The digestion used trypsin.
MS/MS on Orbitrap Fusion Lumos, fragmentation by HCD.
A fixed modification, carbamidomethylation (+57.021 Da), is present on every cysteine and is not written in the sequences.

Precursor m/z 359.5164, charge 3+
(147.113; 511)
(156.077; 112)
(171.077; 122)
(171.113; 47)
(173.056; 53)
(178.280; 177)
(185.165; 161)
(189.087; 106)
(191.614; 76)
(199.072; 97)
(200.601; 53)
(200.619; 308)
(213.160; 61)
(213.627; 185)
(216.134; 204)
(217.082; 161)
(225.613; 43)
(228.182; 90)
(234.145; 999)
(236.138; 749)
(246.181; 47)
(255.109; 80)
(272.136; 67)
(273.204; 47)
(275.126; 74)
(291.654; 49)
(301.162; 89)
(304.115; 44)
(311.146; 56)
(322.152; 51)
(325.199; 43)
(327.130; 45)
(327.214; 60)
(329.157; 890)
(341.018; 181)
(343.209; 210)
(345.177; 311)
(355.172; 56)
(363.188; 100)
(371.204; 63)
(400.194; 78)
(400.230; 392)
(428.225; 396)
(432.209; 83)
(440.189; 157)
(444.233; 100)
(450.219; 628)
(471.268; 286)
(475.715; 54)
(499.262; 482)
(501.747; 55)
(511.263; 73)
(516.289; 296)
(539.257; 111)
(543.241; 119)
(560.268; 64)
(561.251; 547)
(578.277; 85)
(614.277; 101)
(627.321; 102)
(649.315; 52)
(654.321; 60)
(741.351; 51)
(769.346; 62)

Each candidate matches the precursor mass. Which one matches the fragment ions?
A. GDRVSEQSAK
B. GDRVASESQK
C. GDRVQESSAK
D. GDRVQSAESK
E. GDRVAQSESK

GDRVAQSESK, option E. Matched ions (b and y): 5 for A, 7 for B, 5 for C, 7 for D and 12 for E.

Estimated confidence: 0.99
Matched peaks:
* 147.113 = y(1)
* 156.077 = b(3)-H2O^2+
* 171.113 = VA internal
* 173.056 = b(2)
* 189.087 = SE-CO internal
* 199.072 = SE-H2O internal
* 216.134 = y(2)-H2O
* 217.082 = SE internal
* 225.613 = y(4)^2+
* 234.145 = y(2)
* 272.136 = DR internal
* 301.162 = a(3)
* 304.115 = SES internal
* 311.146 = b(3)-H2O
* 327.214 = RVA internal
* 329.157 = b(3)
* 345.177 = y(3)-H2O
* 363.188 = y(3)
* 371.204 = DRV internal
* 400.230 = a(4)
* 428.225 = b(4)
* 432.209 = y(4)-H2O
* 444.233 = y(8)-NH3^2+
* 450.219 = y(4)
* 471.268 = a(5)
* 499.262 = b(5)
* 501.747 = y(9)-NH3^2+
* 560.268 = y(5)-H2O
* 561.251 = y(5)-NH3
* 578.277 = y(5)
* 627.321 = b(6)
* 649.315 = y(6)